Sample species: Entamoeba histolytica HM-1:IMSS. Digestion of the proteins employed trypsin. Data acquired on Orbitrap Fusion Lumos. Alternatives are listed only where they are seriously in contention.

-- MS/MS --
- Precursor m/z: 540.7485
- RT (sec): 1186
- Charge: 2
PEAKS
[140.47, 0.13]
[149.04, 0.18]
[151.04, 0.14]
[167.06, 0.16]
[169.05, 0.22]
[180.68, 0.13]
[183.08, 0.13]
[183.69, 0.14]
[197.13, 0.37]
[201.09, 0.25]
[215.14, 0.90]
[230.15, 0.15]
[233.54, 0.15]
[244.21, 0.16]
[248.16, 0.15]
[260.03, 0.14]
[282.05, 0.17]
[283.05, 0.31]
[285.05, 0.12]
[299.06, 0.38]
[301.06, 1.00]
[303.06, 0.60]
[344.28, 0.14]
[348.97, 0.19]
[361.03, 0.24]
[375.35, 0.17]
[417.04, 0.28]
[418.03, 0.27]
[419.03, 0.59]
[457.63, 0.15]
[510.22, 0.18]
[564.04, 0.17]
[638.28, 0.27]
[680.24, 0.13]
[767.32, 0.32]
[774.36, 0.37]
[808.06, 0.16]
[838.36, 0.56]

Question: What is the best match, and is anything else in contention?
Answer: ELAEQM[+15.9949]DTK, confident

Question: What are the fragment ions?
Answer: [(215.14, "a2"), (230.15, "y2-18"), (248.16, "y2"), (510.22, "y4"), (638.28, "y5"), (767.32, "y6"), (774.36, "y7-64"), (838.36, "y7")]